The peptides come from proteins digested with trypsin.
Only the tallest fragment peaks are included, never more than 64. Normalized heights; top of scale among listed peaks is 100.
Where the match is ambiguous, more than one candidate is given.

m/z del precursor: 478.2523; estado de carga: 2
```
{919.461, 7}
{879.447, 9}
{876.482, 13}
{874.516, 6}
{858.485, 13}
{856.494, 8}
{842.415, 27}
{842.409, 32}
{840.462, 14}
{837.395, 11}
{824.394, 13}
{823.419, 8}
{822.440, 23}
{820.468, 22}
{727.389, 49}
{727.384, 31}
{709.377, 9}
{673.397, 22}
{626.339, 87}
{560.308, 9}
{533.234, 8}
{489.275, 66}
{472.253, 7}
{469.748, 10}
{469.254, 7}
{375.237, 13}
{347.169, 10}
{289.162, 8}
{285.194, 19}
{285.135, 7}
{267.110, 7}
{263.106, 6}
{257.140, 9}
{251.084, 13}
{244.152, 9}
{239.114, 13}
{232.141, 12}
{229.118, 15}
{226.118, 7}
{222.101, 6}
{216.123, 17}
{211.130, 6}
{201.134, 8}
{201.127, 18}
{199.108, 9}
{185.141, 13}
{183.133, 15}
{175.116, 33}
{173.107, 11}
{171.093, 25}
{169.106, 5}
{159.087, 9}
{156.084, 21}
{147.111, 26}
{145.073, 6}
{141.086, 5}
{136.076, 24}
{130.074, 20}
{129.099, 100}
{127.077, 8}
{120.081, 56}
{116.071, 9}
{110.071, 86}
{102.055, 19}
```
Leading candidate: LDTHNSLR - very high
Modified residues: none | Explained intensity: 35% | Cleavages seen: 6 of 7 | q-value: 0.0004 | Observed mass: 954.490 Da | Peptide ends: one end was not made by the enzyme
Explained peaks: 110.07 = Imm-H | 175.12 = y1 | 201.13 = a2 | 229.12 = b2 | 375.24 = y3 | 469.25 = precursor-H2O++ | 472.25 = y4-NH3 | 489.28 = y4 | 626.34 = y5 | 709.38 = y6-H2O | 727.38 = y6 | 824.39 = y7-H2O | 842.41 = y7